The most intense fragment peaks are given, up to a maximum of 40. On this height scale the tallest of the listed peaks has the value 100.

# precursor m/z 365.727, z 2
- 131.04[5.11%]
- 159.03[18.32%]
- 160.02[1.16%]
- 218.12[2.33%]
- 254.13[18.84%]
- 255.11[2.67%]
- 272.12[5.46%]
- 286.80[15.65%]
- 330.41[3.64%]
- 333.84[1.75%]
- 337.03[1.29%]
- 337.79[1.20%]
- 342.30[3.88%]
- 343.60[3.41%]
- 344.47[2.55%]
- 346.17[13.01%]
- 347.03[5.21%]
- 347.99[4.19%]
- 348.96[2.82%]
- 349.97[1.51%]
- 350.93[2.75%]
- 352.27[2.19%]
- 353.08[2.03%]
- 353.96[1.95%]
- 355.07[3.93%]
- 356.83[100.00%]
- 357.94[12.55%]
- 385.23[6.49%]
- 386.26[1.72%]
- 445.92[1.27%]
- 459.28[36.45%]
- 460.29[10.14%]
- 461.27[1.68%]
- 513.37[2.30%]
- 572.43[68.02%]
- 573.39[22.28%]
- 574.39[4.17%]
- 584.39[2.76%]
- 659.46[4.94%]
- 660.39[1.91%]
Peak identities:
218.12: y2 +AK
346.17: y3 +Q
459.28: y4 +I
572.43: y5 +L
286.80: y5^2+
659.46: y6 +S
159.03: b2 +AS
272.12: b3 +L
385.23: b4 +I
513.37: b5 +Q
584.39: b6 +A
254.13: b3-18
131.04: a2
356.83: prec-18^2+
386.26: b4 isotope
460.29: y4 isotope
573.39: y5 isotope
660.39: y6 isotope
Potential peptides:
  ASLIQAK (near certain)
Modifications: none
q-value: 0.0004
Observed mass: 729.439 Da
Residues the ladder does not order: none

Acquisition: Species listed for the study: Streptococcus agalactiae FSL S3-026 and Streptococcus dysgalactiae subsp. equisimilis SK1249. Protease for the digest: trypsin. Fragment masses are of low resolution, good to about 0.5 m/z.